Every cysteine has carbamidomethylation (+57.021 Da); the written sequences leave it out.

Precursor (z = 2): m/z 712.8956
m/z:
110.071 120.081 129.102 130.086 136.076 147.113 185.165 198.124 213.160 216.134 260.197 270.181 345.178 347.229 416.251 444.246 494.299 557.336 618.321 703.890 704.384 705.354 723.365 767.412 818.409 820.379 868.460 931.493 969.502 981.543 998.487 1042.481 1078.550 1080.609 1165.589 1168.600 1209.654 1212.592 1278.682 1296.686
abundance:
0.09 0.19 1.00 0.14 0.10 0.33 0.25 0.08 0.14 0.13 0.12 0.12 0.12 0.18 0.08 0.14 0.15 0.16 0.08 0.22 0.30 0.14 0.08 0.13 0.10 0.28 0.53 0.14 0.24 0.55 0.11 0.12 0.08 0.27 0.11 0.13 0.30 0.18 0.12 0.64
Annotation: y1 +K 147.113, y2 +L 260.197, y3 +S 347.229, y4 +F 494.299, y6 +CI 767.412, y7 +T 868.460, y8 +I 981.543, y9 +V 1080.609, y10 +E 1209.654, y11 +S 1296.686, b2 +KS 216.134, b3 +E 345.178, b4 +V 444.246, b7 +ITC 818.409, b8 +I 931.493, b10 +FS 1165.589, b11 +L 1278.682, y1-H2O 129.102, y1-NH3 130.086, b2-H2O 198.124, a4 416.251, precursor-H2O^2 703.890, precursor-NH3^2 704.384, int VI-CO 185.165, int VI 213.160, imm F 120.081
Possible sequences:
#1 KSEVITCIFSLK | confident
Modifications: only the fixed ones
Elemental formula: C64H109N15O19S
Mass error: +1.5 ppm
Matched intensity: 77%
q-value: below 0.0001
Observed mass: 1423.777 Da
Residues whose order the peaks leave open: none

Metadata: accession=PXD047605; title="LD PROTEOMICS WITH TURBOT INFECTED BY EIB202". This sample is of Scophthalmus maximus origin. Experimental condition: material: liver lipid droplets; time: 48 hours post-injection; treatment: PBS injection (control). For digestion, trypsin was used. The measurements used Q Exactive HF as the mass spectrometer and HCD for fragmentation.